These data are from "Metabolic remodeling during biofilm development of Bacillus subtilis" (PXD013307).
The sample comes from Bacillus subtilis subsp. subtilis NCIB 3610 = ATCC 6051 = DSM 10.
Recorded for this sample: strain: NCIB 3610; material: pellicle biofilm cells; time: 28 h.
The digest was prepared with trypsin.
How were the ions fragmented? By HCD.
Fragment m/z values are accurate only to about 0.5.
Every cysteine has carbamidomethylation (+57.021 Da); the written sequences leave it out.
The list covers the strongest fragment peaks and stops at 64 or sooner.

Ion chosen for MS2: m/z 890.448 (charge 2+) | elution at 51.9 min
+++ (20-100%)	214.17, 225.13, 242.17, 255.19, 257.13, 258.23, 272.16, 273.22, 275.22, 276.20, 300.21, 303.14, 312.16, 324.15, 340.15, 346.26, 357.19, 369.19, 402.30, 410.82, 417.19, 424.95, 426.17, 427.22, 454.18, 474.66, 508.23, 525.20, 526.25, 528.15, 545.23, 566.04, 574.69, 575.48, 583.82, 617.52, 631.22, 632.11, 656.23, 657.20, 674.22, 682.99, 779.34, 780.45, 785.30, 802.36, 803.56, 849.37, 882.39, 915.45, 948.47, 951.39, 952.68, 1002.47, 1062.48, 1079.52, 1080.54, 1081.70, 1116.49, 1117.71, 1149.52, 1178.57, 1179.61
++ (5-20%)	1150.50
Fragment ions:
257.13: y2-17
272.16: a2
300.21: b2
357.19: b3
369.19: y3-18
454.18: b4-17
779.34: y7
951.39: y9
1062.48: y10-17
1079.52: y10
1178.57: y11
Peptide candidates: {"WLGNMVQGDFGTSIVR": "99%"}
PTMs: none; Bonds covered: 6 of 15; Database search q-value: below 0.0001; From protein: Oligopeptide transport system permease protein AppB (appB, P42062); Precursor neutral mass: 1778.881 Da